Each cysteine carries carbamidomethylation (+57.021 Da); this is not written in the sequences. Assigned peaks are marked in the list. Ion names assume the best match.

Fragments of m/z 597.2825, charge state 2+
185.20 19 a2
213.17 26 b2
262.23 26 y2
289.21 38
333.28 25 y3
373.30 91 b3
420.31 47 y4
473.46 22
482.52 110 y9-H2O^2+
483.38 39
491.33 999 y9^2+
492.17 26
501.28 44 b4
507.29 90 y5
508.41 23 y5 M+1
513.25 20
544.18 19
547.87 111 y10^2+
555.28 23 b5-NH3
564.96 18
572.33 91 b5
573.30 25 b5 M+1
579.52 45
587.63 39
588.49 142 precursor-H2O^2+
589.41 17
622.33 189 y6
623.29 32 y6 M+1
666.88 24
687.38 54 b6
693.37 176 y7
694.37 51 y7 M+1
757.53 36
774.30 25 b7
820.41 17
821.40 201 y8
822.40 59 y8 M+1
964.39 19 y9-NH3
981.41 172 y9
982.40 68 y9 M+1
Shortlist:
* VLCQADSSASR - 0.99
Modified residues: only the fixed ones
Molecular formula: C46H80N16O19S
Monoisotopic mass: 1192.5506 Da
Mass error: -0.2 ppm
Bond coverage: 9 of 10
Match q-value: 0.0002
Neutral mass: 1192.550 Da

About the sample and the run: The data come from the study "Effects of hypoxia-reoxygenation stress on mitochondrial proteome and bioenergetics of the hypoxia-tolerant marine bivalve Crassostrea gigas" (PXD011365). The sample analysed here came from Magallana gigas. The sample: material: gill mitochondria; extract: phosphoprotein-enriched mitochondrial proteins. Proteins were proteolysed with trypsin. Low-resolution MS/MS; allow 0.5 m/z on fragment masses.